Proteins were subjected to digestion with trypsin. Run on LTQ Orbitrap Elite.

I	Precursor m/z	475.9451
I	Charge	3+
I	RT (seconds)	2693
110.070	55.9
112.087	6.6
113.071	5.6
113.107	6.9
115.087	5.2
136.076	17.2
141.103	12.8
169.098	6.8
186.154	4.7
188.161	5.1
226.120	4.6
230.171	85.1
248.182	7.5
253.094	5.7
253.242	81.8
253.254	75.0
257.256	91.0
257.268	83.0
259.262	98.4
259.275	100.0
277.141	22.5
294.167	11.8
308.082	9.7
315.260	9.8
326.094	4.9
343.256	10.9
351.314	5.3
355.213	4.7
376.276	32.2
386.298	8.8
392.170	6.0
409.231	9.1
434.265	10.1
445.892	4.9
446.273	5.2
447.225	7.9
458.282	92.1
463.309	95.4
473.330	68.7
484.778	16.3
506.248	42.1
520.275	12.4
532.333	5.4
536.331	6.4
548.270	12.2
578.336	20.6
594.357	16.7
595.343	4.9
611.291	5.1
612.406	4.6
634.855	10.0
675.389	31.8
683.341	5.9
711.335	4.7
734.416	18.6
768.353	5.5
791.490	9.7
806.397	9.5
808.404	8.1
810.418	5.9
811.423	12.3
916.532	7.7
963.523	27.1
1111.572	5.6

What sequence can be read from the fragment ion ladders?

A neutral mass of 1424.813 Da follows from the precursor at m/z 475.9451 with charge 3+.

y ions read from the C-terminal end; the starting point is water plus a proton (19.018):
y1 376.276: +357.258 = K(+229.16)
y2 463.309: +87.033 = S
y3 578.336: +115.027 = possibly D
y4 675.389: +97.053 = P
Intact peptide (MH+) less the final y ion: 750.43 = residues left unassigned

b-ion ladder, read starting at the N-terminus, from a single proton (1.007):
b1 343.256: +342.249 = L/I with the terminal +229.16
b2 458.282: +115.026 = D
b3 595.343: +137.061 = H
b? 963.523: +368.180 = residues left unassigned
Last b ion to MH+ minus water: 444.29 = a gap that may be K(+229.16) + S (this step gives no order)

From b 595.343, y 675.389 and the neutral mass: 156.10 = R

Reading, N- to C-terminus: (tmt)-LDHRP<115.027>SK(tmt) (unresolved stretches are given as masses). L = Leu or Ile.

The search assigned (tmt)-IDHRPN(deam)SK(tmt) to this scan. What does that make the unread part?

115.027 = N(deam) (calculated 115.027)
Calculated mass 1424.814 Da; observed 1424.813 Da.

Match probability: 0.99
Explained peaks: y1 at 376.28 | y2 at 463.31 | y3 at 578.34 | y4 at 675.39 | y6++ at 484.78 | b1 at 343.26 | b2 at 458.28 | b3 at 595.34 | b6 at 963.52 | b4-NH3 at 734.42 | a1 at 315.26 | int DHRP at 506.25 | imm H at 110.07 | imm R-NH3 at 112.09 | cleaved tag at 230.17